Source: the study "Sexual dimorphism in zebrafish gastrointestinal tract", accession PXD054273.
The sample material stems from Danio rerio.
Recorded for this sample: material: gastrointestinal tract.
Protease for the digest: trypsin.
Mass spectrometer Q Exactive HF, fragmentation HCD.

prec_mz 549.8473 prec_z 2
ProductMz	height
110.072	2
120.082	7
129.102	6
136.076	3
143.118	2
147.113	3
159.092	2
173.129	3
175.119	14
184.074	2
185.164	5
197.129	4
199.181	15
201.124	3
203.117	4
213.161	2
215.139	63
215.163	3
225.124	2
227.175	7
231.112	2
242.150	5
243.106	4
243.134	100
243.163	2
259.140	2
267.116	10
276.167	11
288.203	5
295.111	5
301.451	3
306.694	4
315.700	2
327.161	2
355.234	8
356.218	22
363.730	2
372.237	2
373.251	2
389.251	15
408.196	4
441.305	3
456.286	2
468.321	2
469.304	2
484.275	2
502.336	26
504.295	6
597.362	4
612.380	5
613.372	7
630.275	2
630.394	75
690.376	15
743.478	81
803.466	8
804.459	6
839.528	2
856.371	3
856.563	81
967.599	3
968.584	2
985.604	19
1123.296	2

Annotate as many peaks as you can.
175.119 y1; 276.167 y2; 389.251 y3; 502.336 y4; 630.394 y5; 315.700 y5^2; 743.478 y6; 856.563 y7; 985.604 y8; 243.134 b2; 356.218 b3; 469.304 b4; 597.362 b5; 259.140 y2-NH3; 612.380 y5-H2O; 613.372 y5-NH3; 306.694 y5-H2O^2; 363.730 y6-NH3^2; 839.528 y7-NH3; 967.599 y8-H2O; 968.584 y8-NH3; 225.124 b2-H2O; 215.139 a2; 441.305 a4; 199.181 internal-II-CO; 227.175 internal-II; 242.150 internal-IQ; 355.234 internal-IIQ; 468.321 internal-IIQI; 484.275 internal-EIIQ

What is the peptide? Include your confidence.
- LEIIQILTR 99%
Probable second peptide in the scan: M(ox)FLWMVVR (2+), giving 295.111 b2; 408.196 b3; 504.295 y4; 690.376 y5; 803.466 y6